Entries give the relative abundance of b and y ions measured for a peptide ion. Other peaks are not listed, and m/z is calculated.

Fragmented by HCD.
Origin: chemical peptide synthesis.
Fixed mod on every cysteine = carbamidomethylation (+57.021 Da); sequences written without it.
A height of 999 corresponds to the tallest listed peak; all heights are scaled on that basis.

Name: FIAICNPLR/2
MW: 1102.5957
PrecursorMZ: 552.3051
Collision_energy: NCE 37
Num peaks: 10
175.119 90 y1
261.160 250 b2
330.168 10 y5++
332.197 90 b3
385.256 90 y3
499.299 80 y4
659.329 370 y5
772.413 240 y6
843.451 999 y7
956.535 40 y8

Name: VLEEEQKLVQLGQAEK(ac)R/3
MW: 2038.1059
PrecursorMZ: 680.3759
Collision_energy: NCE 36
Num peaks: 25
175.119 160 y1
213.160 390 b2
342.202 50 b3
345.224 280 y2
471.245 60 b4
474.267 90 y3
545.304 300 y4
600.288 20 b5
655.372 20 b11++
656.391 60 y11++
673.363 190 y5
720.420 20 y12++
728.346 90 b6
730.384 999 y6
784.941 50 y13++
843.468 549 y7
856.441 130 b7
913.984 110 y15++
969.525 200 b8
970.526 70 y16++
971.527 559 y8
1068.594 50 b9
1070.595 500 y9
1183.679 400 y10
1311.774 110 y11

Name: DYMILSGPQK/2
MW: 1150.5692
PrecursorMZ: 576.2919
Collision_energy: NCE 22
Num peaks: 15
147.113 80 y1
279.098 679 b2
372.224 70 y3
410.138 669 b3
429.246 340 y4
437.247 190 y8++
516.278 519 y5
518.778 10 y9++
523.222 350 b4
629.362 999 y6
636.306 130 b5
723.338 90 b6
742.446 679 y7
873.486 569 y8
1005.471 20 b9

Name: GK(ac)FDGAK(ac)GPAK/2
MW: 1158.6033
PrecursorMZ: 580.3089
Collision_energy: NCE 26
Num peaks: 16
147.113 20 y1
228.134 659 b2
315.203 50 y3
372.224 170 y4
375.203 100 b3
466.745 30 y9++
490.230 20 b4
542.330 80 y5
551.798 40 y10++
613.367 40 y6
618.288 20 b6
670.388 230 y7
785.415 430 y8
788.394 40 b7
932.484 999 y9
1013.505 20 b10

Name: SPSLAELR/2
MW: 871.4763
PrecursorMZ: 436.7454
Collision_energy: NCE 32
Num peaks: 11
175.119 120 y1
185.092 380 b2
272.124 100 b3
288.203 340 y2
393.229 270 y7++
417.246 110 y3
488.283 589 y4
601.367 370 y5
688.399 999 y6
698.372 50 b7
785.452 50 y7

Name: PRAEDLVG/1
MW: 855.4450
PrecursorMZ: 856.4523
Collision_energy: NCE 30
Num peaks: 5
254.161 150 b2
454.241 140 b4
569.268 999 b5
682.352 90 b6
781.420 180 b7

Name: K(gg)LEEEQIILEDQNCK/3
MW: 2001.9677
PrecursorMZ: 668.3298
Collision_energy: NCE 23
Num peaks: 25
147.113 30 y1
307.143 50 y2
356.229 40 b2
372.182 40 b5++
397.161 40 y6++
421.186 60 y3
436.211 220 b6++
453.703 130 y7++
485.272 30 b3
492.753 400 b7++
510.245 160 y8++
549.295 290 b8++
605.838 90 b9++
614.314 40 b4
664.272 300 y5
670.359 30 b10++
743.357 40 b5
793.315 759 y6
871.416 549 b6
880.922 40 y14++
906.399 999 y7
984.500 809 b7
1019.483 370 y8
1097.584 280 b8
1132.567 50 y9